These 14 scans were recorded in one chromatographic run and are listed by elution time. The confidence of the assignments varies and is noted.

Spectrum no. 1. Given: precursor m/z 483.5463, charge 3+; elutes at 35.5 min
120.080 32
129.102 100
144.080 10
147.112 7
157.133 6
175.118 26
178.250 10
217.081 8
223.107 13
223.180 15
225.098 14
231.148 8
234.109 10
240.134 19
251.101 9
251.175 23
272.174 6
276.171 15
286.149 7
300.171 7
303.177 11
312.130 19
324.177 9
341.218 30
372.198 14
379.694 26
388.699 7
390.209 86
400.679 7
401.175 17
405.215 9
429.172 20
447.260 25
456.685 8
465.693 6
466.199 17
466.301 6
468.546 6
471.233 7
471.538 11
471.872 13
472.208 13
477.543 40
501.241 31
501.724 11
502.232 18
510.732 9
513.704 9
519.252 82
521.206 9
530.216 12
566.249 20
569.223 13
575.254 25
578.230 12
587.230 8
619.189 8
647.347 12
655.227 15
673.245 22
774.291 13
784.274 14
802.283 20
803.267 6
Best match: FKEEDEKESQR and an aluminium ion in place of three protons (+23.958 Da), position not fixed by the fragments
ID confidence: 0.90
Alternative assignments: none
Fragment matches: F immonium = 120.080; y1 = 175.118; internal-ES = 217.081; b2 = 276.171; y2-NH3 = 286.149; y2 = 303.177; y5²⁺ = 324.177; y3-H2O = 372.198; y6-H2O²⁺ = 379.694; y6²⁺ = 388.699; y3 = 390.209; a3 = 401.175; b3 = 429.172; b7-H2O²⁺ = 456.685; b7²⁺ = 465.693; parent-H2O³⁺ = 477.543; y4-H2O = 501.241; y8-H2O²⁺ = 501.724; y8²⁺ = 510.732; y4 = 519.252; b8-H2O²⁺ = 521.206; b8²⁺ = 530.216; y9-H2O²⁺ = 578.230; y9²⁺ = 587.230; y5 = 647.347; b5-H2O = 655.227; b5 = 673.245; a6 = 774.291; b6-H2O = 784.274; b6 = 802.283

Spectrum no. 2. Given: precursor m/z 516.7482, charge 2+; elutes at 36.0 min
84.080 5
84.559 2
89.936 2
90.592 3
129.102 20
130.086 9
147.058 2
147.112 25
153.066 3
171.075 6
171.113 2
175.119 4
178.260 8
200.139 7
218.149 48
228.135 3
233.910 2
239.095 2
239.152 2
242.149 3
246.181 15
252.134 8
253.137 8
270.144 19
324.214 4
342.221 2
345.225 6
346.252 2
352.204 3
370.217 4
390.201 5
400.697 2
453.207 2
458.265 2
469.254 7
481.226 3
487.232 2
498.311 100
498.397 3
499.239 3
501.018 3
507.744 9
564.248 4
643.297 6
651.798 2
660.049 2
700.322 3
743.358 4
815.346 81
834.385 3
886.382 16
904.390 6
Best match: [+42.0106]-RGNVC[+71.0371]GDAK
ID confidence: 0.30
Alternative assignments: something unlisted (confidence 0.70)
Fragment matches: K-NH3 immonium = 84.080; y1-H2O = 129.102; y1-NH3 = 130.086; y1 = 147.112; y2-H2O = 200.139; y2 = 218.149; y4 = 390.201; b4 = 469.254; parent-H2O²⁺ = 507.744; y5 = 564.248; b5 = 643.297; b6 = 700.322; b7 = 815.346; y8 = 834.385; b8 = 886.382

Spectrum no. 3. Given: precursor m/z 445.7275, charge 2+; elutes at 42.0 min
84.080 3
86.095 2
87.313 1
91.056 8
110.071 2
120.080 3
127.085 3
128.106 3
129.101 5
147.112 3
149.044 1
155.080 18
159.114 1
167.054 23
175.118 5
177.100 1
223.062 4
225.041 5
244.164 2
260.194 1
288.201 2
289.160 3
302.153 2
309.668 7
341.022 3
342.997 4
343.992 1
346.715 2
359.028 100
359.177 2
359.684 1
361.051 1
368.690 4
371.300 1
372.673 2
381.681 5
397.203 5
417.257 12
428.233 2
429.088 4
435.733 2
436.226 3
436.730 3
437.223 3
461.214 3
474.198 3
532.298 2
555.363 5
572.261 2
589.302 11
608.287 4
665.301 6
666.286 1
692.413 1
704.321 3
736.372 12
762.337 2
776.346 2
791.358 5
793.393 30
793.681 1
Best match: PGFGDNRK
ID confidence: 0.98
Alternative assignments: none
PTMs: none; Theoretical neutral mass: 889.4406 Da; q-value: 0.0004
Fragment matches: K-NH3 immonium = 84.080; F immonium = 120.080; a2 = 127.085; y1-H2O = 129.101; y1 = 147.112; b2 = 155.080; b3 = 302.153; b4 = 359.177; y6-H2O²⁺ = 359.684; y6²⁺ = 368.690; b7²⁺ = 372.673; y7²⁺ = 397.203; y3 = 417.257; b5 = 474.198; y5 = 589.302; y6 = 736.372; y7 = 793.393

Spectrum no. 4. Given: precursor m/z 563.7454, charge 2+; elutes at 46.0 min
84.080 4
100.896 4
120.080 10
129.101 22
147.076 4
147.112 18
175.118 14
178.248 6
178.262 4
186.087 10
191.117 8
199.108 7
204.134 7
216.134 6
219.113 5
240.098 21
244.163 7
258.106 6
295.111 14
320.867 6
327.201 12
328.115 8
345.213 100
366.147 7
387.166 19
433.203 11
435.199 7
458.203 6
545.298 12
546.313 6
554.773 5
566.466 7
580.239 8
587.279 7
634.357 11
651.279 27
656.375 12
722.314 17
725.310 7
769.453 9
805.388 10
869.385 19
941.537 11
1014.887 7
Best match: EQFAAM(ox)NN(deam)GK
ID confidence: 0.85
Alternative assignments: EQFAAM(ox)N(deam)NGK (confidence 0.10)
Localization is not certain.
PTMs: oxidation on M6 and deamidation on N8; Theoretical neutral mass: 1125.4761 Da
Fragment matches, taking the likeliest candidate: K-NH3 immonium = 84.080; F immonium = 120.080; y1-H2O = 129.101; y1 = 147.112; y2 = 204.134; b2-H2O = 240.098; b2 = 258.106; b3-H2O = 387.166; y4 = 433.203; y8²⁺ = 435.199; b4-H2O = 458.203; y5 = 580.239; y6-CH4SO = 587.279; y6 = 651.279; y7 = 722.314; y8-CH4SO = 805.388; y8 = 869.385

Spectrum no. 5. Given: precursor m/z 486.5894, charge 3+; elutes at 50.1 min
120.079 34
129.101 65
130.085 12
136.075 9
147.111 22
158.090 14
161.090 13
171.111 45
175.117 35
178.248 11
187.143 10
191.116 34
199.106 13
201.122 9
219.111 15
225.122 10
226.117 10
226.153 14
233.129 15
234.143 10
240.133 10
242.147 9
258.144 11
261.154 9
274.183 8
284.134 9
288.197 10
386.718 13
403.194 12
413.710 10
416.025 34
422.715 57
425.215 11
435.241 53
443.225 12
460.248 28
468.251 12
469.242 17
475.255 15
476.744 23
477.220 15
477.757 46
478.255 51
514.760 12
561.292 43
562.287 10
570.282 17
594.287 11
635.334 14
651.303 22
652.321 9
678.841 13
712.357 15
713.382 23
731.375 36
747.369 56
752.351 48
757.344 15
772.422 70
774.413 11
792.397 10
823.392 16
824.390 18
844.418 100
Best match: TSIQHVGM(ox)IN(deam)GRK
ID confidence: 0.45
Alternative assignments: something unlisted (confidence 0.55)
Fragment matches: y1-H2O = 129.101; y1-NH3 = 130.085; y1 = 147.111; a2 = 161.090; y4 = 475.255; y9²⁺ = 514.760; y10-NH3²⁺ = 570.282; y11²⁺ = 635.334; y12²⁺ = 678.841; y7 = 792.397

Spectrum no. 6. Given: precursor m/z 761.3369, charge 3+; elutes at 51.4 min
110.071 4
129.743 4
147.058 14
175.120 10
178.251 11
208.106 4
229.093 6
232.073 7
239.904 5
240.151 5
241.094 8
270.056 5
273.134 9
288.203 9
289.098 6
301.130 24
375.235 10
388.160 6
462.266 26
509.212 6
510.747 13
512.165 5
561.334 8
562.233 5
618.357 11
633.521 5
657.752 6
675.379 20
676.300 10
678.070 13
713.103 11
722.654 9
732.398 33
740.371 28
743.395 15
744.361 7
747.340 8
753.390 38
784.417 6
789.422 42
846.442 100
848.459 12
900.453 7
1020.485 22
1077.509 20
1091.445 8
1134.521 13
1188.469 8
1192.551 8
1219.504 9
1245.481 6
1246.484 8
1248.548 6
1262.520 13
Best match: HYSSSRSGGGGGGGGC[+71.0371]GGGGGVSSLR isolated at M+1
ID confidence: 0.90
Alternative assignments: none
Fragment matches: H immonium = 110.071; y1 = 175.120; b4-H2O²⁺ = 229.093; internal-GC[+71.0371] = 232.073; a2 = 273.134; y2 = 288.203; internal-GGC[+71.0371] = 289.098; b2 = 301.130; y3 = 375.235; b3 = 388.160; y4 = 462.266; y11²⁺ = 510.747; y5 = 561.334; y6 = 618.357; y7 = 675.379; y8 = 732.398; y9 = 789.422; y10 = 846.442; y11 = 1020.485; y12 = 1077.509; y13 = 1134.521

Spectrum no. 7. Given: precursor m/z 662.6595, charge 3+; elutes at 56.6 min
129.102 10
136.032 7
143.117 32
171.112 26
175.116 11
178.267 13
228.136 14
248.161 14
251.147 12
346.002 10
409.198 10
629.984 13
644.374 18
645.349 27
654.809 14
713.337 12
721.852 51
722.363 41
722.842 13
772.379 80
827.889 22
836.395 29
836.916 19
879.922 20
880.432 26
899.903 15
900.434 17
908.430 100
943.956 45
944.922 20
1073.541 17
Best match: VAGSQTGTTHTINEEERR
ID confidence: 0.90
Alternative assignments: none
PTMs: none; Theoretical neutral mass: 1984.9562 Da; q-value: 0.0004
Fragment matches: a2 = 143.117; b2 = 171.112; y1 = 175.116; b3 = 228.136; y12-NH3²⁺ = 713.337; y12²⁺ = 721.852; y13²⁺ = 772.379; y14-NH3²⁺ = 827.889; y14²⁺ = 836.395; y15²⁺ = 879.922; y16-NH3²⁺ = 899.903; y16²⁺ = 908.430; y17²⁺ = 943.956

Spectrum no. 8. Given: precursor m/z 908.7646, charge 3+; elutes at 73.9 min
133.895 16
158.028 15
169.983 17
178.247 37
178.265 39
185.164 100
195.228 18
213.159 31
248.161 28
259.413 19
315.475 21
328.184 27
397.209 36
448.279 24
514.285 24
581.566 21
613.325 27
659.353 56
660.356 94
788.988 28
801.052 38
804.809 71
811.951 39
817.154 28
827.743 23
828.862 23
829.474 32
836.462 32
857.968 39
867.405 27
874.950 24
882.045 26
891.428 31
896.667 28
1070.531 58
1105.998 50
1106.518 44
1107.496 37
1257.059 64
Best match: VLDSVTDQDSKDSTYSM(ox)SSTLSLTK
ID confidence: 0.90
Alternative assignments: none
PTMs: oxidation on M17; Theoretical neutral mass: 2723.2695 Da; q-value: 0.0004
Fragment matches: a2 = 185.164; b2 = 213.159; y2 = 248.161; b3 = 328.184; b4-H2O = 397.209; y4 = 448.279; b5 = 514.285; y8 = 836.462; y16-H2O²⁺ = 867.405; y10 = 1070.531; y20²⁺ = 1105.998

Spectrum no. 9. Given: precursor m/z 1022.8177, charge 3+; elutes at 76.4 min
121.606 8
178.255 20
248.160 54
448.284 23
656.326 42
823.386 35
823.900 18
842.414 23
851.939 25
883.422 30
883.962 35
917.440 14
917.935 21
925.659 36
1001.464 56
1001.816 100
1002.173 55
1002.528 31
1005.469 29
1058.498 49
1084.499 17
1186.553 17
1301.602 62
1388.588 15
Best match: RDGVLDSVTDQDSK(me)DSTYSM(ox)SSTLSLTK
ID confidence: 0.30
Alternative assignments: RDGVLDSVTDQDSKD(me)STYSM(ox)SSTLSLTK (confidence 0.10); something unlisted (confidence 0.60)
Localization is not certain.
Fragment matches, taking the likeliest candidate: y2 = 248.160; y4 = 448.284; b6 = 656.326; b15²⁺ = 823.386; y16²⁺ = 883.422; b17²⁺ = 917.440; b17²⁺ isotope = 917.935; b10 = 1058.498; b11 = 1186.553; b12 = 1301.602

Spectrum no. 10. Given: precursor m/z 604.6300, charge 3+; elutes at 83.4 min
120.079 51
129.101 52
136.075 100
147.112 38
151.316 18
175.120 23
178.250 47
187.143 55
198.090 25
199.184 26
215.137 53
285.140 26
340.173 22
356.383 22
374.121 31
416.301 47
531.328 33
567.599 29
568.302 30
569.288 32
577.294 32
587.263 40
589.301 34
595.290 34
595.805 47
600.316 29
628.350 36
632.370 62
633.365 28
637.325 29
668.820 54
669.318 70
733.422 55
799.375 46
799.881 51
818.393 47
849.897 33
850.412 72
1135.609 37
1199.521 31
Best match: LTNFHGM(ox)DFTTDKLR
ID confidence: 0.99
Alternative assignments: none
PTMs: oxidation on M7; Theoretical neutral mass: 1810.8672 Da; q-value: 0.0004
Fragment matches: F immonium = 120.079; y1 = 175.120; a2 = 187.143; b2 = 215.137; y3 = 416.301; y4 = 531.328; b5-H2O = 595.290; y5 = 632.370; y11²⁺ = 668.820; y11²⁺ isotope = 669.318; y6 = 733.422; y13²⁺ = 799.375; y13²⁺ isotope = 799.881; y14²⁺ = 849.897

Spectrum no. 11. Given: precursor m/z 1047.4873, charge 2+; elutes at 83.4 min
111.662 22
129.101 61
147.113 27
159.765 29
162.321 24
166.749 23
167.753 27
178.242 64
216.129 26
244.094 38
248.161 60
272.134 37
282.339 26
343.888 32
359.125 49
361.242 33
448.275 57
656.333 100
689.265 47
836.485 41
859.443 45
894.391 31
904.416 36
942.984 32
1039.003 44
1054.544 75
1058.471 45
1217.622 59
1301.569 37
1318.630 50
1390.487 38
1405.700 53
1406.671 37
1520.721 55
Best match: DQDSKDSTYSMSSTLSLTK
ID confidence: 0.90
Alternative assignments: none
PTMs: none; Theoretical neutral mass: 2092.9470 Da; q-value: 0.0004
Fragment matches: y1-H2O = 129.101; y1 = 147.113; b2 = 244.094; y2 = 248.161; b3 = 359.125; y3 = 361.242; y4 = 448.275; b6 = 689.265; y8 = 836.485; y10 = 1054.544; y11 = 1217.622; y13 = 1405.700; y14 = 1520.721

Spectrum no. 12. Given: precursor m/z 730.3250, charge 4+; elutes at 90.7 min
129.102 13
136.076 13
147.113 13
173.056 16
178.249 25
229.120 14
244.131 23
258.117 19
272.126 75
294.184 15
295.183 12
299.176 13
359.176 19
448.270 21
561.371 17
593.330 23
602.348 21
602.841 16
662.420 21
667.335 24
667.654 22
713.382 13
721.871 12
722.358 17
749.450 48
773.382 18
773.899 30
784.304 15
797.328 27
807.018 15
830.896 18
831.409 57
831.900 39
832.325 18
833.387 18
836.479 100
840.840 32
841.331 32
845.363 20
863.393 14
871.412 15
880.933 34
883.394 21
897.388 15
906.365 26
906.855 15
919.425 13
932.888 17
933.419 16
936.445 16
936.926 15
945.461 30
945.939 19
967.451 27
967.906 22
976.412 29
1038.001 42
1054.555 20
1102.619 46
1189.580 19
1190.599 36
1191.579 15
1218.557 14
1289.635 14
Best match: DGVLDSVTDQDSKDSTYSMSSTLSLTK, carrying a potassium ion in place of a proton (+37.956 Da) at an undetermined site
ID confidence: 0.40
Alternative assignments: something unlisted (confidence 0.60)
Fragment matches: y1-H2O = 129.102; Y immonium = 136.076; y1 = 147.113; b2 = 173.056; a3 = 244.131; b3 = 272.126; y4 = 448.270; y5 = 561.371; y6 = 662.420; y7 = 749.450; y8 = 836.479; y23³⁺ = 845.363; b17²⁺ = 932.888; b18-NH3²⁺ = 967.906; b18²⁺ = 976.412; y10 = 1054.555

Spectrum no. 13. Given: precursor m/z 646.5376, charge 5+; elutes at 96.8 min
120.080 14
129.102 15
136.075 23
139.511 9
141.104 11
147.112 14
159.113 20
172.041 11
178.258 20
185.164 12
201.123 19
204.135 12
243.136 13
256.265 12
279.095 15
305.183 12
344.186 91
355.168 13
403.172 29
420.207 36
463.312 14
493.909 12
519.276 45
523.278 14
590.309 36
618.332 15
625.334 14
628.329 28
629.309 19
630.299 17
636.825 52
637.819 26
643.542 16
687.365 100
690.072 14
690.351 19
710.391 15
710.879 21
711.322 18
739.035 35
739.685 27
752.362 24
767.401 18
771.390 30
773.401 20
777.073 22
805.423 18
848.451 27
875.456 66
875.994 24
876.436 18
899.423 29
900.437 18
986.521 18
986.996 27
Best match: IVLHTASPFHFETTNFEKDLLTPAVN(deam)GTK
ID confidence: 0.90
Alternative assignments: none
PTMs: deamidation on N26; Theoretical neutral mass: 3227.6503 Da; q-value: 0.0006
Fragment matches: F immonium = 120.080; y1-H2O = 129.102; y1 = 147.112; a2 = 185.164; y3 = 305.183; y7²⁺ = 344.186; y4 = 420.207; b4 = 463.312; y5 = 519.276; y6 = 590.309; y7 = 687.365; b12²⁺ = 690.351; b19³⁺ = 739.035; y14²⁺ = 767.401; y8-NH3 = 771.390

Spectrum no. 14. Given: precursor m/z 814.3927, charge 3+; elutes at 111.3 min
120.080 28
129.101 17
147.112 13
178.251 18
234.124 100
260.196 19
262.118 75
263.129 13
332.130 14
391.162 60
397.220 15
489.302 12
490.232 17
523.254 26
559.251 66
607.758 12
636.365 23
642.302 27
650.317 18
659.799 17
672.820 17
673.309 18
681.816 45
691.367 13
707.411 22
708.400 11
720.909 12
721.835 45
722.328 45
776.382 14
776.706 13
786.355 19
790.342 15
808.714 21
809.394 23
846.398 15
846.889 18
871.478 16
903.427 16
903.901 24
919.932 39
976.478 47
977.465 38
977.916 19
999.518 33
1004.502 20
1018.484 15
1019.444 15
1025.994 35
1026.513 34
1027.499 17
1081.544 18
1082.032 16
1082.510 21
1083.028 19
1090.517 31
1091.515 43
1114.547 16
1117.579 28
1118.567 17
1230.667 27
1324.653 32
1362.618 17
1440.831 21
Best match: NFEVLFLTDPIDEYAFTQLK, carrying a potassium ion in place of a proton (+37.956 Da) at an undetermined site
ID confidence: 0.90
Alternative assignments: none
Fragment matches: F immonium = 120.080; y1-H2O = 129.101; y1 = 147.112; a2 = 234.124; y2 = 260.196; b2 = 262.118; b3 = 391.162; y4 = 489.302; b4 = 490.232; y5 = 636.365; y6 = 707.411; y19³⁺ = 776.382; parent-NH3³⁺ = 808.714; y14²⁺ = 846.398; y15²⁺ = 919.932; y16²⁺ = 976.478; y8 = 999.518; y17²⁺ = 1025.994; y18-H2O²⁺ = 1081.544; y18-NH3²⁺ = 1082.032; y18²⁺ = 1090.517; y9 = 1114.547; y11 = 1324.653

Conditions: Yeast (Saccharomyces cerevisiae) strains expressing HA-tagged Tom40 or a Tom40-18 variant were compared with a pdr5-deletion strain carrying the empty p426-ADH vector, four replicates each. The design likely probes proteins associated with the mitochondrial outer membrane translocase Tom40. The proteins underwent trypsin digestion. The experiment used HCD for fragmentation.